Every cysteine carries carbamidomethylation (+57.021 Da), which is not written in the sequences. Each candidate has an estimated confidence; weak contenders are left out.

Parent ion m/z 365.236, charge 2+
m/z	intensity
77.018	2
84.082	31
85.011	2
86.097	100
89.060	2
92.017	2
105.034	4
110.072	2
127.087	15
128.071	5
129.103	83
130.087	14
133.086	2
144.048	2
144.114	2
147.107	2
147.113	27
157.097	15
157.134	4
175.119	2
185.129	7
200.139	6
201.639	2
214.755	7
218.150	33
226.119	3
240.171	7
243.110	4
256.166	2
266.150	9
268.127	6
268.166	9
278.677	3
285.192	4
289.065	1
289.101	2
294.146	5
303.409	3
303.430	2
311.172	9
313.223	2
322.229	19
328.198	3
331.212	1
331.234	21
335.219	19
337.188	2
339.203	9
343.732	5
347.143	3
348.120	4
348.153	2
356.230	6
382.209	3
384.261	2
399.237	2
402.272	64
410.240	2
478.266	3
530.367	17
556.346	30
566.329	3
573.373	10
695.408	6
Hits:
1. (carb)-LKAAGVK, probability 0.85
Calculated monoisotopic mass: 728.4545 Da
Intensity explained: 53%
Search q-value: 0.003
Taxon: Candidatus Nitrospira
Matched peaks:
imm(K-17)	84.08
imm(L/I)	86.10
a(1)	129.10
y(1)-17	130.09
y(1)	147.11
b(1)	157.10
internal KA	200.14
b(2)-17	268.17
y(6)-17^2+	278.68
b(2)	285.19
internal KAAG	328.20
b(3)-17	339.20
b(3)	356.23
b(4)-17	410.24
y(6)-17	556.35
b(6)-17	566.33
y(6)	573.37

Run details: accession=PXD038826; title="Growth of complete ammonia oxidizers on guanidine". The analysed material came from Candidatus Nitrospira inopinata. Proteins were cut into peptides with trypsin. The mass spectrometer used was Q Exactive HF, with HCD as the fragmentation method.